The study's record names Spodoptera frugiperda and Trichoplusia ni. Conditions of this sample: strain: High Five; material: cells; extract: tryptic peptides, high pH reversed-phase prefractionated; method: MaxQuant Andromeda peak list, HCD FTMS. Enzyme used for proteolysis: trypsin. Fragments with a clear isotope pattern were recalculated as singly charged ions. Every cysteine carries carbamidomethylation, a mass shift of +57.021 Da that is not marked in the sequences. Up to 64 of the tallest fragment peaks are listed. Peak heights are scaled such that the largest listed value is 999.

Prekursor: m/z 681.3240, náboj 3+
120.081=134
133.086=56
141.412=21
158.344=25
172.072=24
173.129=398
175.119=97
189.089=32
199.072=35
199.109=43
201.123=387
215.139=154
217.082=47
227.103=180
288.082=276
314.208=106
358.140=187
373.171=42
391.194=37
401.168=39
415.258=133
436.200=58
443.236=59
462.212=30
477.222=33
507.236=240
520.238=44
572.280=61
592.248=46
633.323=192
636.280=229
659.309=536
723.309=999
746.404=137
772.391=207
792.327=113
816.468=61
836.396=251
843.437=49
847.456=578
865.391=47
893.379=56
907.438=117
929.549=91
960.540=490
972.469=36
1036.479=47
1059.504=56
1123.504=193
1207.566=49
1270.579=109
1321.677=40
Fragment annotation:
175.119,y1
436.200,y3
507.236,y4
636.280,y5
723.309,y6
836.396,y7
907.438,y8
1036.479,y9
1123.504,y10
1270.579,y11
201.123,b2
314.208,b3
415.258,b4
772.391,b7
443.236,y4-64
572.280,y5-64
659.309,y6-64
843.437,y8-64
1059.504,y10-64
173.129,a2
189.089,internal SE-28
199.072,internal SE-18
199.109,internal TP
215.139,internal IT
217.082,internal SE
227.103,internal PE
592.248,internal PEMFS
120.081,imm(F)
Possible peptides:
  SLITPEMFSEAISEAM(+15.99)NR 0.99
Elemental formula: C86H140N22O31S2; Precursor error: +0.3 ppm; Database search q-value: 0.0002; Protein: Ubiquitin-like protein 7 (LOC113503372, A0A7E5WJV0); Protein positions: 292-309; Species: Trichoplusia ni; Precursor neutral mass: 2040.950 Da